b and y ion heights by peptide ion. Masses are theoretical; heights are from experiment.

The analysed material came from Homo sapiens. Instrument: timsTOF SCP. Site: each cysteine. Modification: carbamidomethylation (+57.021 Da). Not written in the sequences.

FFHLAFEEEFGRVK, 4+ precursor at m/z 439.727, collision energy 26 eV
432.203 57 b3
459.304 100 y4
497.254 66 y8(2+)
545.287 91 b4
606.372 81 y5
616.324 89 b5
735.415 80 y6
1140.568 52 y9

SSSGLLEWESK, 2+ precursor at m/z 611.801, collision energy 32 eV
234.145 21 y2
262.103 14 b3
319.125 31 b4
363.187 33 y3
432.209 38 b5
545.293 21 b6
549.267 75 y4
674.336 7 b7
678.309 100 y5
791.393 83 y6
860.415 9 b8
904.477 38 y7
961.499 34 y8
1048.531 32 y9
1135.563 19 y10

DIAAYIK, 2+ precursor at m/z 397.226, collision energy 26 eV
229.118 41 b2
260.197 55 y2
300.155 34 b3
423.260 64 y3
494.297 53 y4
565.334 100 y5
678.419 27 y6

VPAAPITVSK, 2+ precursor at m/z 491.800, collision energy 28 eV
268.166 100 b3
339.203 39 b4
436.255 75 b5
644.398 88 y6
715.435 49 y7
786.472 50 y8

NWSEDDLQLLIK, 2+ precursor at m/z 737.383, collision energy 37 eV
260.197 100 y2
301.130 92 b2
373.281 96 y3
388.162 66 b3
486.365 58 y4
614.424 96 y5
727.508 42 y6
842.535 34 y7
860.342 43 b7
957.562 54 y8
1086.604 67 y9
1101.485 33 b9
1173.636 79 y10

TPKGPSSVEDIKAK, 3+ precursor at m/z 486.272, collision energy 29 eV
327.203 81 b3
346.245 75 y3
401.737 90 y7(2+)
445.253 14 y8(2+)
459.329 86 y4
568.309 34 b6
574.356 45 y5
629.854 100 y12(2+)
655.341 61 b7
678.380 72 y13(2+)
703.398 68 y6
754.409 43 b8
802.467 39 y7
883.452 61 b9
889.499 63 y8
1111.563 16 b11
1130.605 52 y11
1355.753 7 y13